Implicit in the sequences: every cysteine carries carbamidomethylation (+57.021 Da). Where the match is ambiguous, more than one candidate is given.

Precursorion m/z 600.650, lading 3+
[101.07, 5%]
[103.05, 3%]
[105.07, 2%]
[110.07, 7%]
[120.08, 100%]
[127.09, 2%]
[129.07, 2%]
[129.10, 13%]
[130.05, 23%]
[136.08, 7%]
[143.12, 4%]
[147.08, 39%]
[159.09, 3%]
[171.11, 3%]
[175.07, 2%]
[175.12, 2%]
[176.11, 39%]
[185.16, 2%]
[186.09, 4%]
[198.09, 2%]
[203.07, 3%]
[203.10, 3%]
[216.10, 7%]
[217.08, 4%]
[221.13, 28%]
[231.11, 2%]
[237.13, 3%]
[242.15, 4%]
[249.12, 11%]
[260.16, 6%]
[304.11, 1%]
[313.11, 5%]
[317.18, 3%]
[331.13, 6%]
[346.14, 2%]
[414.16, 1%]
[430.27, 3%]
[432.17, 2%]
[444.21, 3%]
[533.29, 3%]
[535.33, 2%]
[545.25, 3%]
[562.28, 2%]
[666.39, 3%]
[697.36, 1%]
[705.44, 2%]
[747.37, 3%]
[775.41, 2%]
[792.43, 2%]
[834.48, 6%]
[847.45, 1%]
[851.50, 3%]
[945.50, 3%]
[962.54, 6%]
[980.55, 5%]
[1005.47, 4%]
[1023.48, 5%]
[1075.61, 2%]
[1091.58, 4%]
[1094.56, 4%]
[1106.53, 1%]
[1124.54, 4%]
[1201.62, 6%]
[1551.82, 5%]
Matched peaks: 147.08: y1, 260.16: y2, 317.18: y3, 430.27: y4, 666.39: y6, 851.50: y8, 980.55: y9, 1551.82: y14, 249.12: b2, 129.07: y1-18, 130.05: y1-17, 242.15: y2-18, 834.48: y8-17, 962.54: y9-18, 1091.58: y10-17, 231.11: b2-18, 346.14: b3-18, 221.13: a2, 143.12: internal IG-28, 171.11: internal IG, 175.07: internal DS-28, 198.09: internal SQ-18, 203.07: internal DS, 216.10: internal SQ, 217.08: internal TD, 237.13: internal HV, 304.11: internal TDS, 313.11: internal DSQ-18, 331.13: internal DSQ, 432.17: internal TDSQ, 444.21: internal DSQL, 110.07: immonium H, 120.08: immonium F
Candidate: FTDSQLQEGKHVIGLQ
Match probability: 99%
PTMs: none
Matched intensity: 69%
Backbone bonds with an ion: 8 of 15
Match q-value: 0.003
Organism: Mus musculus
Neutral mass: 1798.928 Da
Order not fixed by the main ion series: F1-T2, D3-Q7, G9-K10, H11-V12

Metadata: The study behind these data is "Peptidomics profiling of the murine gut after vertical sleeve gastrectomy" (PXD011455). Sample from Mus musculus. The sample: extract: 80% acetonitrile supernatant, HLB solid phase extraction, reduced and alkylated peptides. The spectra come from peptides that were not subjected to protease digestion. The instrument used was Q Exactive.